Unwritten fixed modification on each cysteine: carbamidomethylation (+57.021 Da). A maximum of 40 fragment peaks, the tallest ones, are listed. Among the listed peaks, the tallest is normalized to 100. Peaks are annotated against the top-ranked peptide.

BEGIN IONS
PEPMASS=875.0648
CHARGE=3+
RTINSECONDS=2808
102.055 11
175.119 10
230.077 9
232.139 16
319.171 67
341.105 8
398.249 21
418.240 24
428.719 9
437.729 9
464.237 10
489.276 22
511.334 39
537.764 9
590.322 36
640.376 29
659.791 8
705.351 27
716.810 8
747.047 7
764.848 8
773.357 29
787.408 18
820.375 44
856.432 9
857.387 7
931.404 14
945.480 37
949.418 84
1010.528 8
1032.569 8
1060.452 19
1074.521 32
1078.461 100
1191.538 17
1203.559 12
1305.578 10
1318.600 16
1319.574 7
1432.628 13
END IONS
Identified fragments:
| m/z | ion |
|---|---|
| 175.119 | y1 |
| 232.139 | y2 |
| 319.171 | y3 |
| 418.240 | y4 |
| 489.276 | y5 |
| 590.322 | y6 |
| 705.351 | y7 |
| 820.375 | y8 |
| 949.418 | y9 |
| 1078.461 | y10 |
| 1191.538 | y11 |
| 1305.578 | y12 |
| 398.249 | b3 |
| 511.334 | b4 |
| 640.376 | b5 |
| 787.408 | b6 |
| 437.729 | b7 2+ |
| 945.480 | b8 |
| 1074.521 | b9 |
| 537.764 | b9 2+ |
| 1203.559 | b10 |
| 1318.600 | b11 |
| 659.791 | b11 2+ |
| 1432.628 | b12 |
| 773.357 | b13 2+ |
| 931.404 | y9-H2O |
| 1060.452 | y10-H2O |
| 856.432 | b7-H2O |
| 428.719 | b7-H2O 2+ |
| 464.237 | b8-H2O 2+ |
| 1010.528 | b9-CH4SO |
| 764.848 | b13-NH3 2+ |
| 230.077 | int. DN |
| 102.055 | immonium E |
Peptide candidates:
  RQILEM(+15.99)SAEEDNLEEDDTAVSGR	0.99
Modified residues: oxidation on M6
Mass error: +0.4 ppm
Intensity explained: 95%
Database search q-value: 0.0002
Observed mass: 2622.173 Da
Stretches of unproven order: R1-I3

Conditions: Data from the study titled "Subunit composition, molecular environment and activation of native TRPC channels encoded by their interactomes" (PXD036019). Species in the dataset: Mus musculus and Rattus norvegicus. The sample: material: brain plasma membrane-enriched fraction; genotype: TRPC1 knockout; treatment: affinity purification with anti-TRPC1 antibodies (1A+1B); extract: solubilised in ComplexioLyte CL-91. Proteolysis was carried out with trypsin.